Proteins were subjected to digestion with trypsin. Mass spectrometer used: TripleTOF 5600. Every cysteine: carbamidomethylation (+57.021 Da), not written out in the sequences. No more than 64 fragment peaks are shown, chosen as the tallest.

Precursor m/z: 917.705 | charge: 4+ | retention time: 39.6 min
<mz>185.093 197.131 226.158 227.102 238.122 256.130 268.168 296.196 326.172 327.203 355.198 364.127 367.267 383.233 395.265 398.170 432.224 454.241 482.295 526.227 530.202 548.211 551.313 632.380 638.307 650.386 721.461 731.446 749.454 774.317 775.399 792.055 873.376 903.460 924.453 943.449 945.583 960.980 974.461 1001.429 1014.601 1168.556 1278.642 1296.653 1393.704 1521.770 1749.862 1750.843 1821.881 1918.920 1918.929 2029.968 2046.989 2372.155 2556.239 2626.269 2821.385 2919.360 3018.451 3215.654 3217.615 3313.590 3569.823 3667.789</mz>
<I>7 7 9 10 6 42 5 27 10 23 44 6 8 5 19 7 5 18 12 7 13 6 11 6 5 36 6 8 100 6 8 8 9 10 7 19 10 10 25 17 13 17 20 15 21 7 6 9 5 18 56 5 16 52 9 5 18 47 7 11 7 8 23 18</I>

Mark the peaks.
b2 185.093 | int(VP) 197.131 | int(PK) 226.158 | int(PE) 227.102 | b3-H2O 238.122 | b3 256.130 | int(PAV) 268.168 | int(VPV) 296.196 | int(PEV) 326.172 | a4 327.203 | b4 355.198 | int(PVS[+79.9663]) 364.127 | int(VPVV) 395.265 | int(PAGGD) 398.170 | int(PVS[+79.9663]PS) 548.211 | b6 551.313 | b7-H2O 632.380 | b7 650.386 | a8 721.461 | b8-H2O 731.446 | b8 749.454 | y8 943.449 | b10 945.583 | b11-H3PO4 1014.601 | y10 1168.556 | y25^2 1278.642 | b13 1296.653 | b14 1393.704 | y14 1521.770 | b17 1749.862 | y17 1750.843 | y18 1821.881 | y19 1918.929 | y20-NH3 2029.968 | y20 2046.989 | b25 2372.155 | y25 2556.239 | y28-H3PO4 2821.385 | y28 2919.360 | y29 3018.451 | y32-H3PO4 3215.654 | y32 3313.590 | parent 3667.789

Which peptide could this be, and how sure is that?
SPAVPVVVPVS[+79.9663]PSPEVQPAGGDGAPKPQPEEQQQGK
Confidence: 0.85
Competing matches: SPAVPVVVPVSPS[+79.9663]PEVQPAGGDGAPKPQPEEQQQGK, 0.15